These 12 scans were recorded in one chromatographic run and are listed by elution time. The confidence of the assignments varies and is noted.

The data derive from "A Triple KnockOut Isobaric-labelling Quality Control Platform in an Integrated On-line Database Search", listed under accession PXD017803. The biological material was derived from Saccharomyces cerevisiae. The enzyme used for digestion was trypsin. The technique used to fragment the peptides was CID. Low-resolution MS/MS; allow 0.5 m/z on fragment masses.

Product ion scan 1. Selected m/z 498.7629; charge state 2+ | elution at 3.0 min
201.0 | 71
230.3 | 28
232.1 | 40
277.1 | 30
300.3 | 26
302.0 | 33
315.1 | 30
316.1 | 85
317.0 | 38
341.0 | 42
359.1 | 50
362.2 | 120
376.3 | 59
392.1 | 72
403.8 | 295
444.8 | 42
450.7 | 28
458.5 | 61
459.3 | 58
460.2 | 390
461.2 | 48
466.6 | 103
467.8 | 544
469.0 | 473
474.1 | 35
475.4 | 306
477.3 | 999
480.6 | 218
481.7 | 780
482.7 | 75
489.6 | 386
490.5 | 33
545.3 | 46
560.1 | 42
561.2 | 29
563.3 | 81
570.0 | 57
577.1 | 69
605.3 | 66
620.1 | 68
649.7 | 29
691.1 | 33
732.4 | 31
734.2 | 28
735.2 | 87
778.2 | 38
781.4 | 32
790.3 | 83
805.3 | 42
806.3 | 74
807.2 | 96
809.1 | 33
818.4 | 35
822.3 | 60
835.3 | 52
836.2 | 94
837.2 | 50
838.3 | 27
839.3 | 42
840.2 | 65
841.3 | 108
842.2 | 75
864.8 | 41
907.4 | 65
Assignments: -
Peptide: no peptide assigned

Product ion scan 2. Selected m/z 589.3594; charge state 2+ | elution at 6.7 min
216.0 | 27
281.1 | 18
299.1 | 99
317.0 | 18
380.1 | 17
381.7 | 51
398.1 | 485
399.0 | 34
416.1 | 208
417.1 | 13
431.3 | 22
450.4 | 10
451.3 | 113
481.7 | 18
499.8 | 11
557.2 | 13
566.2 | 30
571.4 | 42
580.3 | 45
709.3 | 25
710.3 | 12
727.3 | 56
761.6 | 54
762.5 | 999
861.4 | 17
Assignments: -
Peptide: none found

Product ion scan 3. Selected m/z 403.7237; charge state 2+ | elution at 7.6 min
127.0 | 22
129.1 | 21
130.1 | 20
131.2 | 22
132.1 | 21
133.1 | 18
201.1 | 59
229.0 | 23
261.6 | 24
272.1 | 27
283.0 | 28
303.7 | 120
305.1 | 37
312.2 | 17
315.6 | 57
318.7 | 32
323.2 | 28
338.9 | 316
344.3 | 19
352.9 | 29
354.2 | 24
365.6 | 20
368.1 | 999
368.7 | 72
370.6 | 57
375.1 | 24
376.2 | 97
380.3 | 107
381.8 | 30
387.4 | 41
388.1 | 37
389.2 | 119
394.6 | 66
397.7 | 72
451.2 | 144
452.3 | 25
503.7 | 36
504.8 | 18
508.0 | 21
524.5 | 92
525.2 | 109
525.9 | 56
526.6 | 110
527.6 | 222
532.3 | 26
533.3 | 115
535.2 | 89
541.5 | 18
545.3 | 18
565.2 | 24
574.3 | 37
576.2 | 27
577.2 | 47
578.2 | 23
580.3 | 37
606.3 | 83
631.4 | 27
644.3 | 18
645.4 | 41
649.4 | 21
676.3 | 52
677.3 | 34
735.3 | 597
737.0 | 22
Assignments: -
Peptide: unassigned

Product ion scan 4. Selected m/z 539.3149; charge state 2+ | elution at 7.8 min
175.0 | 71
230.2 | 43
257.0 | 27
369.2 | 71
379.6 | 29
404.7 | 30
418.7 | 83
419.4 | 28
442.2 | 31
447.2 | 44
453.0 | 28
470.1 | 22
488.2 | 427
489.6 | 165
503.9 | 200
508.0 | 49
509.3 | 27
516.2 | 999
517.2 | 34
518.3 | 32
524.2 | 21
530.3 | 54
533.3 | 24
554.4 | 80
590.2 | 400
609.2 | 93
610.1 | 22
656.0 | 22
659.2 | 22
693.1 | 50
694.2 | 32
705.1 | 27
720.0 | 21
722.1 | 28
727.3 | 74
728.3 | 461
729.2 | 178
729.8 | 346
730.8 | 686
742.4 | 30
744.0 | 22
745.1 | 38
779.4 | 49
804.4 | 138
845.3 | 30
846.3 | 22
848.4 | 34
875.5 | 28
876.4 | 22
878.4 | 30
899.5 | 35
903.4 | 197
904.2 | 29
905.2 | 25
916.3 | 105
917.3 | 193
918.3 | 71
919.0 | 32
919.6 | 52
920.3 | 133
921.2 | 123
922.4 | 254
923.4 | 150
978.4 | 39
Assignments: -
Peptide: no peptide assigned

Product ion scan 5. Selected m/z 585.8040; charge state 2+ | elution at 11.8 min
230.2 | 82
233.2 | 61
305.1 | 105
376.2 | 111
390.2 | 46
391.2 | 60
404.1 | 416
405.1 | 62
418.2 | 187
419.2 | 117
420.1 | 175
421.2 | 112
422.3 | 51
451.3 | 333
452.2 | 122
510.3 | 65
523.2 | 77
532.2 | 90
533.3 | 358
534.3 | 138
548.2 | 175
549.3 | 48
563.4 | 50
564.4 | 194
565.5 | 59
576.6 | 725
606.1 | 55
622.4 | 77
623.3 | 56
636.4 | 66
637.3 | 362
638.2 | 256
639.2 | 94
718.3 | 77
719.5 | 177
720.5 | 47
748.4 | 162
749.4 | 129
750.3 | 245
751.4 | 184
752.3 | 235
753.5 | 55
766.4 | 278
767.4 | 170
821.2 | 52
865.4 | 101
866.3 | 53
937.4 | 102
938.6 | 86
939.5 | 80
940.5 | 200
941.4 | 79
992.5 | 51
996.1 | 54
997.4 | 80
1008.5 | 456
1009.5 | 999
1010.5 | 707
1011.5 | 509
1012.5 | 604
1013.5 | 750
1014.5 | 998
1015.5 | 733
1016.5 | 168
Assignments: -
Peptide: not identified

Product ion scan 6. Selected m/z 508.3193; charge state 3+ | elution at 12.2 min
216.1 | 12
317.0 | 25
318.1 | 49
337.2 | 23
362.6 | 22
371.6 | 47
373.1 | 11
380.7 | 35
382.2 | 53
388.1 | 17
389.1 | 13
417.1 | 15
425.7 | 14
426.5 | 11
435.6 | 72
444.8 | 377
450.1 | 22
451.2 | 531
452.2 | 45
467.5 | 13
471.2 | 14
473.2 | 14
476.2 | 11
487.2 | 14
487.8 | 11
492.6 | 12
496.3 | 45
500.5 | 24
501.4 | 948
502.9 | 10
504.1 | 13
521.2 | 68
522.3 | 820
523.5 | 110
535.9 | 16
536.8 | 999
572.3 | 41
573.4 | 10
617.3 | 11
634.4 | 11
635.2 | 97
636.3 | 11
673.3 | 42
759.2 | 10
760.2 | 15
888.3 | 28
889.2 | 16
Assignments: -
Peptide: no reliable match

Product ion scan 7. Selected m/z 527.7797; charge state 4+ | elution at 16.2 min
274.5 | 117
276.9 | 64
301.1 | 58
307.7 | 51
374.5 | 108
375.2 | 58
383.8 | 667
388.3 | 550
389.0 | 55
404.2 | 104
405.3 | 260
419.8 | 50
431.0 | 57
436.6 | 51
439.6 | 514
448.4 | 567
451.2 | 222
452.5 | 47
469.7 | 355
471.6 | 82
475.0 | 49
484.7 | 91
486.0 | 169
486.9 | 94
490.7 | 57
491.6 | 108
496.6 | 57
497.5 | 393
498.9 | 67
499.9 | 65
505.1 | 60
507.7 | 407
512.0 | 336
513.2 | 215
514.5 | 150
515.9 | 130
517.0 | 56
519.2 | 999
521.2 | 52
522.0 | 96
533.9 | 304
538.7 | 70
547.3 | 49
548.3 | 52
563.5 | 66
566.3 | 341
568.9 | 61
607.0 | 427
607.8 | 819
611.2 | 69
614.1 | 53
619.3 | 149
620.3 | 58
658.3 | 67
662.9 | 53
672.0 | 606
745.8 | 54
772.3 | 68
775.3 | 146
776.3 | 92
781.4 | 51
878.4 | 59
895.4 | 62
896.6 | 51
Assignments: -
Peptide: unassigned

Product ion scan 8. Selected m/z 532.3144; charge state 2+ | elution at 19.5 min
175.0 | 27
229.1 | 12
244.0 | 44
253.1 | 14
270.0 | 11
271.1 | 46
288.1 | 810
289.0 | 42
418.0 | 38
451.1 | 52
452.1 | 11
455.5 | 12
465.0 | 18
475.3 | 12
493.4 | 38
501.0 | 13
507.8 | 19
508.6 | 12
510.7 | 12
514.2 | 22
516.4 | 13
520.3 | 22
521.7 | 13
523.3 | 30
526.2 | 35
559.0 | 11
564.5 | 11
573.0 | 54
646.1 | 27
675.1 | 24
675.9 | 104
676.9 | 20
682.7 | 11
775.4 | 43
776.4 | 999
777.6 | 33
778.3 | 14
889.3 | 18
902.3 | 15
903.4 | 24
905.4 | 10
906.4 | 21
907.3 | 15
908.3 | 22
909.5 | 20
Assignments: -
Peptide: no reliable match

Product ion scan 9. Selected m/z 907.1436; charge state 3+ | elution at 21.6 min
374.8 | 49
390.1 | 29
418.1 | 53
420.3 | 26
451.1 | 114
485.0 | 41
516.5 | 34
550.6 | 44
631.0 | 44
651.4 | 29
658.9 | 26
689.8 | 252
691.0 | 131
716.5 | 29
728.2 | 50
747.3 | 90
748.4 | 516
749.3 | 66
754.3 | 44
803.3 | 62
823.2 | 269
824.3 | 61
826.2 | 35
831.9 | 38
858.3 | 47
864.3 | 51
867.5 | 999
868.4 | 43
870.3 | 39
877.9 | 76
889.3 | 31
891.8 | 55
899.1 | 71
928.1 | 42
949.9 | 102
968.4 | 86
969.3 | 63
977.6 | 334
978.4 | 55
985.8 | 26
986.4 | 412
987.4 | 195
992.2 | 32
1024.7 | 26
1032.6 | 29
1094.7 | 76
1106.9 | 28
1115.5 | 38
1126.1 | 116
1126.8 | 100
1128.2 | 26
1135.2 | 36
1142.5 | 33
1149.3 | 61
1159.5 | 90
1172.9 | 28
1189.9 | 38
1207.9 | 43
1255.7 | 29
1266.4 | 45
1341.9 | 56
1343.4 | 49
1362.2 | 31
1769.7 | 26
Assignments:
y4++ 374.8
y1 451.1
y3 651.4
y7++ 689.8
y4 748.4
y4 M+1 749.3
b6 823.2
b6 M+1 824.3
y10++ 867.5
b7-H2O 968.4
b13-H2O++ 977.6
b7 or b13++ 986.4
y13++ 1094.7
b16-H2O++ 1126.1
b16-NH3++ 1126.8
b16++ 1135.2
y14++ 1159.5
Peptide: (+42.01)-SIC(+57.02)EQYYPEEPTK(+304.21)PTVK(+304.21) (very likely)

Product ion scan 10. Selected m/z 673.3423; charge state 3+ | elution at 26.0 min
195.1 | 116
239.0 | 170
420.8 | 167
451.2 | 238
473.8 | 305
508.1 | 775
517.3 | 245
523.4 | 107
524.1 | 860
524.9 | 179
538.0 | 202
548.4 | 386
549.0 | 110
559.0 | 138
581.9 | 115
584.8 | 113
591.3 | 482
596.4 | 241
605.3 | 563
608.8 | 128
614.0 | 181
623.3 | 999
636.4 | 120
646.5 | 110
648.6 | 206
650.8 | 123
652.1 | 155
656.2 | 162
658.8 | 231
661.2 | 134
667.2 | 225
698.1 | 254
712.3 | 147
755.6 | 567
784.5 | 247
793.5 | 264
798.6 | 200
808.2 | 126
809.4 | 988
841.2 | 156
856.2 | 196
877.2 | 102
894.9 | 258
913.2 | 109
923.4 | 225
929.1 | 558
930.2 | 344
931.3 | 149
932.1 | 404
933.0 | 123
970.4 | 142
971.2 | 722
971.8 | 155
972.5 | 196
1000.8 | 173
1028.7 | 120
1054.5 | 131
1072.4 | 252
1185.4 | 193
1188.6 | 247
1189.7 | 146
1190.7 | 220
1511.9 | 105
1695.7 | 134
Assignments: -
Peptide: no peptide assigned

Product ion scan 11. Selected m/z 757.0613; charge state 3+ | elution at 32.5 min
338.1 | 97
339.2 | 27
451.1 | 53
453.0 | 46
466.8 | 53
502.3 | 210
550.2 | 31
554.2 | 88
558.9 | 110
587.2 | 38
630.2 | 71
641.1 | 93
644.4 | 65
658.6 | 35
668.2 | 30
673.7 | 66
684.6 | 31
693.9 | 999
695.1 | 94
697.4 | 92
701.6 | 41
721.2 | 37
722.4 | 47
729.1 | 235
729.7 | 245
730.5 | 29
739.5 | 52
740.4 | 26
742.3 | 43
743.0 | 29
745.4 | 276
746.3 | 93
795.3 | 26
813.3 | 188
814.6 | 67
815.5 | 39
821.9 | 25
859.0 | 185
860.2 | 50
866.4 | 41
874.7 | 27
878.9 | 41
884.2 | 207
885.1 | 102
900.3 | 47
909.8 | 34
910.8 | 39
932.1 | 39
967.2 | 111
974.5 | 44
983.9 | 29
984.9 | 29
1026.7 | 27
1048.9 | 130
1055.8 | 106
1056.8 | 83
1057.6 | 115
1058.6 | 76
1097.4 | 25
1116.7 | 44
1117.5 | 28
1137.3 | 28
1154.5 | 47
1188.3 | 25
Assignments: -
Peptide: unidentified

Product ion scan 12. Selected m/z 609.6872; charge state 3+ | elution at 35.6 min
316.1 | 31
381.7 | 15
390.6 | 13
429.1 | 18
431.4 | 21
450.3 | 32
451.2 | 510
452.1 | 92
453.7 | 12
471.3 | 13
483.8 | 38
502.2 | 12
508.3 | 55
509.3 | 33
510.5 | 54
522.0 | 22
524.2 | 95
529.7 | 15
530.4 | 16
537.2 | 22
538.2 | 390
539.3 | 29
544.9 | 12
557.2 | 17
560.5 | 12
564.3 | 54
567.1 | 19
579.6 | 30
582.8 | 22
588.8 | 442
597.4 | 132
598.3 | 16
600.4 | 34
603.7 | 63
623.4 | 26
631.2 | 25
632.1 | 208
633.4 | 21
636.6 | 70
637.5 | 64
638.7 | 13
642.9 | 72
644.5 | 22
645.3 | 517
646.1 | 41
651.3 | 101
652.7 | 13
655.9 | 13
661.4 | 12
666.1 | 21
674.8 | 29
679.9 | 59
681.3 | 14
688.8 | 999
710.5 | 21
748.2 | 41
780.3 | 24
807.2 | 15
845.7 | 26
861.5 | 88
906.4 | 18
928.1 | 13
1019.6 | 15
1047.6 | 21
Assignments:
y1 451.2
y1 M+1 452.1
y5++ 483.8
b6++ 524.2
y2 538.2
y2 M+1 539.3
b7++ 588.8
y3-H2O 633.4
b8++ 645.3
y3 651.3
b9++ 688.8
b4 748.2
y4 780.3
b5 861.5
b6 1047.6
Peptide: (+304.21)-LSNEIWELSK(+304.21) (very likely)